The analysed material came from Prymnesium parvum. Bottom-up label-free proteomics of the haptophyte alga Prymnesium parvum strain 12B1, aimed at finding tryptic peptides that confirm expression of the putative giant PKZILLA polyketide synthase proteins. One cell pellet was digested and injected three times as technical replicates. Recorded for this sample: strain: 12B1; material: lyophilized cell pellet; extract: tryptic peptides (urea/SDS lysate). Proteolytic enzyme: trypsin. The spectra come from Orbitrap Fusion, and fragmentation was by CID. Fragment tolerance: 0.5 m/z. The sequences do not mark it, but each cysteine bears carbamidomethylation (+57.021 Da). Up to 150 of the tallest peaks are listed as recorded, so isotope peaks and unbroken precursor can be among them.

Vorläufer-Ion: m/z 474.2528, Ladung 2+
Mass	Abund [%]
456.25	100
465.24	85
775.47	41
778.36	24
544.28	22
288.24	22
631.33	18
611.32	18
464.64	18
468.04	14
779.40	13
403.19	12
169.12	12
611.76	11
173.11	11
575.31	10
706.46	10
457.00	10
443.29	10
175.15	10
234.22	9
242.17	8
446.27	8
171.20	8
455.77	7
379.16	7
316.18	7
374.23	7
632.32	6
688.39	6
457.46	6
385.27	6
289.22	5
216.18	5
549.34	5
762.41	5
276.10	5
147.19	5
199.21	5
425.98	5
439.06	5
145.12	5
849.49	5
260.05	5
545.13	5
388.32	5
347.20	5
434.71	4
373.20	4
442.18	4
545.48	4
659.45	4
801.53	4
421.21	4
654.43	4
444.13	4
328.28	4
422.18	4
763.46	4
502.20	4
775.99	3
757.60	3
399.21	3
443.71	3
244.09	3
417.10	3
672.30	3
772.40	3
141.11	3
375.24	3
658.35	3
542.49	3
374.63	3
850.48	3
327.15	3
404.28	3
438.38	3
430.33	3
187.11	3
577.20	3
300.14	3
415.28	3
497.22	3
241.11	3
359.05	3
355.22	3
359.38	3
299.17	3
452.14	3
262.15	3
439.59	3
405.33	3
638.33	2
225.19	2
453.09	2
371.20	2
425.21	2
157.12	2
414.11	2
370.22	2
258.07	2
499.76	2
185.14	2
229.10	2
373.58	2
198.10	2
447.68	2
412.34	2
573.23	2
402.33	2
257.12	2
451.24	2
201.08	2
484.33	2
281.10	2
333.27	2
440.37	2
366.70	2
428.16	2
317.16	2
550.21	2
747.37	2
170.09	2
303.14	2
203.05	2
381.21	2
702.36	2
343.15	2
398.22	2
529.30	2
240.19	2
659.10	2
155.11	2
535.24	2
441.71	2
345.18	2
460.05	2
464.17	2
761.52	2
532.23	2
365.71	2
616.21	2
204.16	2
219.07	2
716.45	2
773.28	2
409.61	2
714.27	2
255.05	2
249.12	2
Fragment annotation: y(1) 147.19; y(2) 276.10; y(3) 347.20; y(4) 446.27; y(5) 575.31; y(5)(2+) 288.24; y(6) 688.39; y(7) 775.47; b(2) 173.11; b(3) 260.05; b(4) 373.20; b(5) 502.20; b(7) 672.30; b(3)-H2O 242.17; b(4)-H2O 355.22; a(2) 145.12; parent-H2O(2+) 465.24
Best match: ATSIEVAEK, 99%
Elemental formula: C40H70N10O16; Theoretical neutral mass: 946.4971 Da; Precursor mass error: -6.4 ppm; Intensity explained: 26%; Bonds covered: 7 of 8; Observed mass: 946.491 Da